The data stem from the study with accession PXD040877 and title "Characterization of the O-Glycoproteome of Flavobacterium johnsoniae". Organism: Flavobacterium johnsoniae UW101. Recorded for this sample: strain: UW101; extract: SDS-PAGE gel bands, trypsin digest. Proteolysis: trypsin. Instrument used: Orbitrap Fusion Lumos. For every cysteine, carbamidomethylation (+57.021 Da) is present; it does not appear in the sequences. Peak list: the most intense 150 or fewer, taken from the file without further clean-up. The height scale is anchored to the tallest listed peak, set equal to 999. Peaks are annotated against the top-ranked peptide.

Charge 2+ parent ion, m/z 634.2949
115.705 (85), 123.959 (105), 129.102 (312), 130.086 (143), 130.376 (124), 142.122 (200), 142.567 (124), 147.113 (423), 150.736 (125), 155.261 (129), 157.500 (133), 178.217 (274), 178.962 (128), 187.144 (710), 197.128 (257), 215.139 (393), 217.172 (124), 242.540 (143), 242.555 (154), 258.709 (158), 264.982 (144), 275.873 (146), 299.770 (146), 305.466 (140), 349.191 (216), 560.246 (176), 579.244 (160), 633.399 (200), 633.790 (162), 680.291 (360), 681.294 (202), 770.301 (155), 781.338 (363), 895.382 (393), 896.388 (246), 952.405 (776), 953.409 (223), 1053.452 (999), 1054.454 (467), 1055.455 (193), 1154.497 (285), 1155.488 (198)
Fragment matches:
* 147.113 = y1 +K
* 349.191 = y3 +MA
* 579.244 = y5 +DD
* 680.291 = y6 +T
* 781.338 = y7 +T
* 895.382 = y8 +N
* 952.405 = y9 +G
* 1053.452 = y10 +T
* 1154.497 = y11 +T
* 215.139 = b2 +IT
* 129.102 = y1-18
* 130.086 = y1-17
* 197.128 = b2-18
* 187.144 = a2
* 681.294 = y6 isotope
* 896.388 = y8 isotope
* 953.409 = y9 isotope
* 1054.454 = y10 isotope
* 1055.455 = y10 2nd isotope
Hits:
#1 ITTGNTTDDMAK (prob. 0.99)
Mods: none
Error: -0.7 ppm
Intensity explained: 67%
Bonds covered: 9 of 11
Observed mass: 1266.575 Da
Order not fixed by the main ion series: M10-A11